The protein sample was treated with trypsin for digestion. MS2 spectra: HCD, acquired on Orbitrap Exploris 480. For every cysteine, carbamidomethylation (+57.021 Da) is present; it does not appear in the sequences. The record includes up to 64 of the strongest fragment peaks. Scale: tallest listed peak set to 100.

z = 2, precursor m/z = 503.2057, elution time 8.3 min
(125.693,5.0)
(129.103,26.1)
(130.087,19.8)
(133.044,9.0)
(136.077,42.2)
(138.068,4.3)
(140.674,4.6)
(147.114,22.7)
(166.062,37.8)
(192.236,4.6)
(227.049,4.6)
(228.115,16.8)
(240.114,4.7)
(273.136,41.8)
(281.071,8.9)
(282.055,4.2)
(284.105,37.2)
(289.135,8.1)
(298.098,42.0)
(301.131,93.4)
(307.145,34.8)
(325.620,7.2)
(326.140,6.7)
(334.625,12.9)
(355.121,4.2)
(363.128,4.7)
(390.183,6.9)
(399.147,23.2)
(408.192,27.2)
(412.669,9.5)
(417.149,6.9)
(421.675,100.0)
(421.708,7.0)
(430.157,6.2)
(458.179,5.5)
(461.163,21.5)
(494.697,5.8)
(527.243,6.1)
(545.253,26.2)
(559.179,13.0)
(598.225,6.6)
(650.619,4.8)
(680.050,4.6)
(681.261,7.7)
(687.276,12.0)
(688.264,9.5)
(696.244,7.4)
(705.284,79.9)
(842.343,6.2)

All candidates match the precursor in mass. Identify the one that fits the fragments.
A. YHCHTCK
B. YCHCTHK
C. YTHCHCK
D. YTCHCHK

A

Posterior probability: 99%
Interpreted peaks:
129.103: y1-H2O
130.087: y1-NH3
133.044: imm C(cam)
136.077: imm Y
147.114: y1
273.136: a2
289.135: y2-H2O
298.098: int. HC
301.131: b2
307.145: y2
390.183: y3-H2O
399.147: int. CHT
408.192: y3
412.669: y6-H2O++
421.675: y6++
430.157: b6++
461.163: b3
494.697: precursor-NH3++
527.243: y4-H2O
545.253: y4
559.179: int. CHTC
598.225: b4
681.261: b5-H2O
687.276: y5-H2O
688.264: y5-NH3
705.284: y5
842.343: y6